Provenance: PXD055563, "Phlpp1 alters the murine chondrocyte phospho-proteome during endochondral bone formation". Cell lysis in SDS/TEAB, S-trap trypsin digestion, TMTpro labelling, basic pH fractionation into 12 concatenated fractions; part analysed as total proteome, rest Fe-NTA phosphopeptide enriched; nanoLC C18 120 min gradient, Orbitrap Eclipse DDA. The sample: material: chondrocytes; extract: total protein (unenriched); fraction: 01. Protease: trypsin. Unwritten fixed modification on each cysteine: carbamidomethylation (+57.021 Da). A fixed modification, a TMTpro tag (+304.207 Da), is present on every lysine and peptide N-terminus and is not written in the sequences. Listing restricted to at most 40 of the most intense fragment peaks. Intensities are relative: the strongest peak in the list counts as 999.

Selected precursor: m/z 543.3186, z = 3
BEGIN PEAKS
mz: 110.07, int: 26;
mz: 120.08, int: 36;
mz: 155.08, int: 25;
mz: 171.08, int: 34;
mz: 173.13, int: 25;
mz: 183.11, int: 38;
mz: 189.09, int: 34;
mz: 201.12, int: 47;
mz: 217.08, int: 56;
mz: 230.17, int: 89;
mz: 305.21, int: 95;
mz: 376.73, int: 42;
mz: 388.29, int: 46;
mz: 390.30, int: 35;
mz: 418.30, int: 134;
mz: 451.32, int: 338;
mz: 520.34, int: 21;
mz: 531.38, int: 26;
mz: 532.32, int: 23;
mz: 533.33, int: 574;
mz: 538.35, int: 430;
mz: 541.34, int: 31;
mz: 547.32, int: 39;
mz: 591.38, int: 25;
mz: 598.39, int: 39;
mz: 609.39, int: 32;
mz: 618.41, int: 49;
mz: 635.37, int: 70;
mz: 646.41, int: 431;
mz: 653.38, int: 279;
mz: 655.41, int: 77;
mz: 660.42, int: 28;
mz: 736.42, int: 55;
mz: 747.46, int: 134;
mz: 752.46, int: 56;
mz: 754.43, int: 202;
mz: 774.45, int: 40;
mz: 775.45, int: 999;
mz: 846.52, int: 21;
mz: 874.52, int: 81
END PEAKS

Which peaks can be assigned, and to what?
y(1) 451.32 | y(2) 538.35 | y(3) 653.38 | y(4) 754.43 | b(1) 418.30 | b(2) 533.33 | b(3) 646.41 | b(4) 775.45 | b(5) 874.52 | y(2)-H2O 520.34 | y(3)-H2O 635.37 | y(4)-H2O 736.42 | a(1) 390.30 | a(3) 618.41 | a(4) 747.46 | a(5) 846.52 | int(VT-CO) 173.13 | int(VT-H2O) 183.11 | int(TD-CO) 189.09 | int(VT) 201.12 | int(TD) 217.08 | intact tag 305.21

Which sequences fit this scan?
{"LDLEVTDSK": "confident"}

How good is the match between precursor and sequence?
Calculated m/z 543.3181 implies an error of +0.9 ppm.

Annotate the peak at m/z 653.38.
The peak at m/z 653.38 is y(3): the last 3 residues (DSK), charge 1+.

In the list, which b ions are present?
b1, b2, b3, b4 and b5.

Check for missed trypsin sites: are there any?
Zero missed sites.